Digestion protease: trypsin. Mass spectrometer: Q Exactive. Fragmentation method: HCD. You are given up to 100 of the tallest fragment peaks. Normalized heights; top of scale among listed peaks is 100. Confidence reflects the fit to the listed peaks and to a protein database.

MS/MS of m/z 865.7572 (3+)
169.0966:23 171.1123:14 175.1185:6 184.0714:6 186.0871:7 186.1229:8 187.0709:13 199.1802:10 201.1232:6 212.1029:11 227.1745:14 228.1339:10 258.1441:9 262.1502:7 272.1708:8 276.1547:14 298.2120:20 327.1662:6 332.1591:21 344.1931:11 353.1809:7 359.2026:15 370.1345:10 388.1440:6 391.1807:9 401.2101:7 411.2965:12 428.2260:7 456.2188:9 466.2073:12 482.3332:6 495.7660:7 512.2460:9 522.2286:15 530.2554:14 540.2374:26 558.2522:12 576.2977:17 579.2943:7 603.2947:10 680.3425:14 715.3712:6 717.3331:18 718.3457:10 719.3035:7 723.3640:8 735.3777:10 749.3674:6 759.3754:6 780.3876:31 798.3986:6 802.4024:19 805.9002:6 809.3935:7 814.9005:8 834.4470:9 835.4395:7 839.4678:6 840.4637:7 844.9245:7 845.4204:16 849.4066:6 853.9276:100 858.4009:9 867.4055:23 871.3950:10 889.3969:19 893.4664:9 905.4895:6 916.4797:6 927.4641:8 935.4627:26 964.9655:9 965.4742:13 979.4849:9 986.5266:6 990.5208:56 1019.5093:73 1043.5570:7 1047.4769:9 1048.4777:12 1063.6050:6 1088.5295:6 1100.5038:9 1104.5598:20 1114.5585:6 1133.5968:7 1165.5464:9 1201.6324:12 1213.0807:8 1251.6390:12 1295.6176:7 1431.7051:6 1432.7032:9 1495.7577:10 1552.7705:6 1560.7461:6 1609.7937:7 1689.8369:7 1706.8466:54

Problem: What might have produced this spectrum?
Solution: GLGGSGEPAYPGGPFFNPLGFGKDEK [0.99]

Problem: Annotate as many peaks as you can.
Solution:
* 853.9276 = y16^2
* 1019.5093 = y19^2
* 990.5208 = y9
* 1706.8466 = y16
* 780.3876 = y7
* 540.2374 = b7-18
* 935.4627 = y17^2
* 169.0966 = int(PA)
* 332.1591 = int(PAY)
* 1104.5598 = y10
* 889.3969 = b10
* 576.2977 = y5
* 845.4204 = y16-17^2
* 171.1123 = b2
* 276.1547 = y2
* 530.2554 = a7
* 187.0709 = int(GE)
* 1251.6390 = y11
* 558.2522 = b7
* 212.1029 = int(NP)
* 603.2947 = int(PFFNP)
* 871.3950 = b10-18
* 228.1339 = b3
* 1495.7577 = y13
* 391.1807 = y3
* 1100.5038 = b13
* 893.4664 = y8
* 258.1441 = y2-18
* 1213.0807 = y24^2
* 186.1229 = int(GK)
* 723.3640 = y6
* 495.7660 = y9^2
* 1609.7937 = y15
* 353.1809 = y6-18^2
* 844.9245 = y16-18^2
* 1689.8369 = y16-17
* 1552.7705 = y14

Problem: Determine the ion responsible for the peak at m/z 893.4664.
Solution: m/z 893.4664: y8, the last 8 residues (LGFGKDEK), charge 1+.